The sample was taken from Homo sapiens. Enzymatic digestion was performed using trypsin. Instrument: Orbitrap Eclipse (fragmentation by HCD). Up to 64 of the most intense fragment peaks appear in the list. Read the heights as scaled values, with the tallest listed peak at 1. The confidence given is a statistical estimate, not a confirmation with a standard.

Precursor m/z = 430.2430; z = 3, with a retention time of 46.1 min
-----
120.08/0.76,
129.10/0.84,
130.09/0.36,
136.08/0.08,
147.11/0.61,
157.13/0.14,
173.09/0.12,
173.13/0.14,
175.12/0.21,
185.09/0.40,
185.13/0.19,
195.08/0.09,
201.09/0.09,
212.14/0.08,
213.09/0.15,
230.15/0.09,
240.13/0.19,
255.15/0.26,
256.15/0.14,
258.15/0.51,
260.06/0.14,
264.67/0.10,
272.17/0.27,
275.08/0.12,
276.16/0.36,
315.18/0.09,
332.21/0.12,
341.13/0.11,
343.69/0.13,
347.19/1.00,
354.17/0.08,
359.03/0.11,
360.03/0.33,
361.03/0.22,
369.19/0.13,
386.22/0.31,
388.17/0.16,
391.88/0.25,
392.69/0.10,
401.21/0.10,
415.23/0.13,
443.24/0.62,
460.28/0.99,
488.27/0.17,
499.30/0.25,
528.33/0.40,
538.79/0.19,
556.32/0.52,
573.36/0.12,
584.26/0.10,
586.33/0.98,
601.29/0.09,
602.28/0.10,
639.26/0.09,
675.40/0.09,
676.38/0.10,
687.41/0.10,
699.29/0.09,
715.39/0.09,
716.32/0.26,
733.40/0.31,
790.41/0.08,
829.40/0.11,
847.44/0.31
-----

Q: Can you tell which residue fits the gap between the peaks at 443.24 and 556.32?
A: The residue matching the gap of 113.08 is leucine or isoleucine (L/I), residue mass 113.08.

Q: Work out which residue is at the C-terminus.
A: Arginine, symbol R.

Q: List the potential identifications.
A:
1. GRTQLFSLNPR, probability 0.99

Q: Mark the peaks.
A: 120.08 immonium F, 175.12 y1, 255.15 y2-NH3, 272.17 y2, 315.18 b3, 343.69 b6-NH3(2+), 369.19 y3-NH3, 386.22 y3, 415.23 y7-NH3(2+), 443.24 b4, 499.30 y4, 528.33 a5, 556.32 b5, 586.33 y5, 715.39 y6-H2O, 733.40 y6, 790.41 b7

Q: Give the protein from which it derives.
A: Protocadherin gamma-A9 (PCDHGA9, Q9Y5G4), residues 70 to 80; it is shared, with other genes numbering 1.

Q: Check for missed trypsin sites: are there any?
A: 1 in total, after R2.

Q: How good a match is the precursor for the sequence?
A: Calculation gives m/z 430.2422, hence an error of +1.9 ppm.